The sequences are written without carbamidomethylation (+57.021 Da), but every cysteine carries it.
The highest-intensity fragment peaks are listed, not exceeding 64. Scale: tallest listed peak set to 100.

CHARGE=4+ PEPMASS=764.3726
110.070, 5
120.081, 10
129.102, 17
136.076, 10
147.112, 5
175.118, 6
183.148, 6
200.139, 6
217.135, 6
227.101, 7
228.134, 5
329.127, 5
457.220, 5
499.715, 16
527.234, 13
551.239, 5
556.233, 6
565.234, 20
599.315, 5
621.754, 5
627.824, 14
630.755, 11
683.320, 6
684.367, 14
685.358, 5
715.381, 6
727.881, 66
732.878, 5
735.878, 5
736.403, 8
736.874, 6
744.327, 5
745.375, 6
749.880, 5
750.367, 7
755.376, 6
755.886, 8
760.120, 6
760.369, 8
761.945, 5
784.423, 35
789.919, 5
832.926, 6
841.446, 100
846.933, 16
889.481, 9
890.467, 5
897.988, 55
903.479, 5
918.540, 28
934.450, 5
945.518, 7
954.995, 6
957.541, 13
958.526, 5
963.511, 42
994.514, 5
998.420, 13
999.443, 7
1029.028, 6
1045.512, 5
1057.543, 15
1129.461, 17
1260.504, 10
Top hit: CPAKPEEEGMMINISIGYRYPICLGR
Probability: 99%
Other contenders: none found
Modified residues: only the fixed ones
Monoisotopic mass: 3053.4595 Da
Cleavages seen: 15 of 25
Order not shown by the fragments: C1-A3, P5-E6, Y18-Y20, P21-G25
Peak identities:
110.070, 5 unknown
120.081, 10 unknown
129.102, 17 unknown
136.076, 10 imm(Y)
147.112, 5 unknown
175.118, 6 y1
183.148, 6 unknown
200.139, 6 int(AK)
217.135, 6 unknown
227.101, 7 int(PE)
228.134, 5 int(IN)
329.127, 5 b3
457.220, 5 b4
499.715, 16 b9++
527.234, 13 unknown
551.239, 5 unknown
556.233, 6 b10-H2O++
565.234, 20 b10++
599.315, 5 y9++
621.754, 5 b11-H2O++
627.824, 14 y10++
630.755, 11 b11++
683.320, 6 b6
684.367, 14 y11++
685.358, 5 unknown
715.381, 6 y6
727.881, 66 y12++
732.878, 5 unknown
735.878, 5 unknown
736.403, 8 unknown
736.874, 6 unknown
744.327, 5 b13++
745.375, 6 unknown
749.880, 5 unknown
750.367, 7 unknown
755.376, 6 unknown
755.886, 8 unknown
760.120, 6 precursor-NH3++++
760.369, 8 precursor-NH3++++ isotope
761.945, 5 unknown
784.423, 35 y13++
789.919, 5 unknown
832.926, 6 y14-NH3++
841.446, 100 y14++
846.933, 16 unknown
889.481, 9 y15-NH3++
890.467, 5 unknown
897.988, 55 y15++
903.479, 5 unknown
918.540, 28 unknown
934.450, 5 unknown
945.518, 7 unknown
954.995, 6 y16-NH3++
957.541, 13 unknown
958.526, 5 unknown
963.511, 42 y16++
994.514, 5 unknown
998.420, 13 b9
999.443, 7 unknown
1029.028, 6 y17++
1045.512, 5 unknown
1057.543, 15 y18++
1129.461, 17 b10
1260.504, 10 b11

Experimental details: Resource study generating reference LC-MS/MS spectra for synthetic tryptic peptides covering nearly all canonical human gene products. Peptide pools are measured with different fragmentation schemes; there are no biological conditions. Experimental condition: run type: standard. The spectra were recorded with HCD fragmentation. Sample: chemically synthesised peptides.